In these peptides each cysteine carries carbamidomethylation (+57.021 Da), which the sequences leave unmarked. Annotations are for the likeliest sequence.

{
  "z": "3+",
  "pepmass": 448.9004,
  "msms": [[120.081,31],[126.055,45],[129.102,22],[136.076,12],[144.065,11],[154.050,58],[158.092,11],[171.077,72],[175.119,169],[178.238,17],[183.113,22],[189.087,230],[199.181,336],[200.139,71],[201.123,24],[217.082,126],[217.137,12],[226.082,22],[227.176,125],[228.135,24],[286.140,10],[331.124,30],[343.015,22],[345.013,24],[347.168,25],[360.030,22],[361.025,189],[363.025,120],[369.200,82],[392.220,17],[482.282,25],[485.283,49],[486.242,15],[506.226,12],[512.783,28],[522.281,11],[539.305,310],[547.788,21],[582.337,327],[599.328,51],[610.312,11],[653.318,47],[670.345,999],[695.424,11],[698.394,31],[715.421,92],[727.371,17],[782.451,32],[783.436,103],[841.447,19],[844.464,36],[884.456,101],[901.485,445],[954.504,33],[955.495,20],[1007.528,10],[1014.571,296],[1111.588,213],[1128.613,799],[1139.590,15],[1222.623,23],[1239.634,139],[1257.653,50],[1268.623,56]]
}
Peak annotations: 175.119 = y1+, 347.168 = y3+, 715.421 = y6+, 844.464 = y7+, 901.485 = y8+, 1014.571 = y9+, 1128.613 = y10+, 1257.653 = y11+, 217.082 = b2+, 331.124 = b3+, 158.092 = y1-NH3+, 486.242 = y4-NH3+, 599.328 = y5-NH3+, 698.394 = y6-NH3+, 884.456 = y8-NH3+, 1111.588 = y10-NH3+, 1239.634 = y11-H2O+, 189.087 = a2+, 200.139 = internal NL-CO, 228.135 = internal NL, 286.140 = internal GEV
Top candidate: SENLGEVLRGDR (0.99)
Modifications: none
Bonds covered: 8 of 11
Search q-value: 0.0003
Measured neutral mass: 1343.679 Da
Order taken from the database: V7-R9, G10-D11

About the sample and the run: The study's record names Spodoptera frugiperda and Trichoplusia ni. Sample details: strain: High Five; material: cells; extract: tryptic peptides, high pH reversed-phase prefractionated; method: MaxQuant Andromeda peak list, HCD FTMS. The digest was prepared with trypsin. Fragment peaks have been charge-reduced to 1+ wherever their charge could be determined.